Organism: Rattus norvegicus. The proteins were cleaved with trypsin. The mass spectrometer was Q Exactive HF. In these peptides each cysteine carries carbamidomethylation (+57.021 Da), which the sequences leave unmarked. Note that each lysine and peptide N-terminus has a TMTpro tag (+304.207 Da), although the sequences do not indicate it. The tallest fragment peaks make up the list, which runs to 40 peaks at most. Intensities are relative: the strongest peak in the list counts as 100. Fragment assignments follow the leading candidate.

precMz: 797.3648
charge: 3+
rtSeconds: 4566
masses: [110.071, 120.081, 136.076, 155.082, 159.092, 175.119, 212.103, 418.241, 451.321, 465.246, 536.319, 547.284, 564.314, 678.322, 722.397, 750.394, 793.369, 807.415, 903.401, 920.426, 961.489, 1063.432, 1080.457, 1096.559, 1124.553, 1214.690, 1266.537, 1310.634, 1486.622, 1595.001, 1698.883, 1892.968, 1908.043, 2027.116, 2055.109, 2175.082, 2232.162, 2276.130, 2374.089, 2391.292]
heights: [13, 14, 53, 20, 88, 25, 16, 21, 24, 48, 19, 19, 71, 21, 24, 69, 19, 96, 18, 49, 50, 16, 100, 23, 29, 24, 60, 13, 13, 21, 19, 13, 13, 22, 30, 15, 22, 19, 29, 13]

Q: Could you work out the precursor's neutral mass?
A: M = (m/z − 1.00728) × 3 = 2389.073 Da.

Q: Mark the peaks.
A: 175.12 (y1), 418.24 (y4), 547.28 (y5), 678.32 (y6), 920.43 (y8), 1080.46 (y9), 1266.54 (y10), 1486.62 (y12), 465.25 (b1), 564.31 (b2), 750.39 (b3), 807.42 (b4), 961.49 (b6), 1124.55 (b7), 1310.63 (b8), 903.40 (y8-NH3), 1063.43 (y9-NH3), 536.32 (a2), 722.40 (a3), 1096.56 (a7), 155.08 (internal GP), 212.10 (internal GPG), 136.08 (immonium Y), 159.09 (immonium W)

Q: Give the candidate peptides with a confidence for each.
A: CVWGPGYWCQNMETAAR (very strong)